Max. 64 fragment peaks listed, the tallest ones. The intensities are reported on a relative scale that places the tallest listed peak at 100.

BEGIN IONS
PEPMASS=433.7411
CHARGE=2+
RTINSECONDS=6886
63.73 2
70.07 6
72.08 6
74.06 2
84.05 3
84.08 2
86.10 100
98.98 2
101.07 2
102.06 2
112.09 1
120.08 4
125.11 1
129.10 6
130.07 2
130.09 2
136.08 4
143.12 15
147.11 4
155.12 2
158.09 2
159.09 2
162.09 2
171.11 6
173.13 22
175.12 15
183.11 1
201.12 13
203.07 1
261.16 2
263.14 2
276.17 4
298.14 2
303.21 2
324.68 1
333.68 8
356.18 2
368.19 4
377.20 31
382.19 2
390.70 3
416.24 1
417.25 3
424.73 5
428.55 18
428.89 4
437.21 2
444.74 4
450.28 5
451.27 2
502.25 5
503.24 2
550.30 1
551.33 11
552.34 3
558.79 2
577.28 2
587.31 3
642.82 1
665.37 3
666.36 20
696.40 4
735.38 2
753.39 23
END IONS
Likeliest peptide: LSDTFKR
Conf.: 99%
Modified residues: none; Precursor error: +2.2 ppm; Matched intensity: 67%; Bond coverage: 6 of 6; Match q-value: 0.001; Precursor neutral mass: 865.468 Da; Peptide ends: one end was not made by the enzyme; Order not shown by the fragments: none
Assignments: 74.06 (imm. T), 84.08 (imm. K-NH3), 86.10 (imm. L/I), 112.09 (imm. R-NH3), 120.08 (imm. F), 158.09 (y1-NH3), 173.13 (a2), 175.12 (y1), 183.11 (b2-H2O), 201.12 (b2), 203.07 (internal SD), 276.17 (y4++), 298.14 (b3-H2O), 303.21 (y2), 324.68 (y5-H2O++), 333.68 (y5++), 368.19 (y6-H2O++), 377.20 (y6++), 424.73 (prec-H2O++), 450.28 (y3), 551.33 (y4), 666.36 (y5), 735.38 (y6-H2O), 753.39 (y6)

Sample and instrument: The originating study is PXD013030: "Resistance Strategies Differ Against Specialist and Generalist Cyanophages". Sample conditions: organism: Synechococcus; treatment: cyanophage infection. Digestion protease: trypsin. Run on Q Exactive, fragmented with HCD.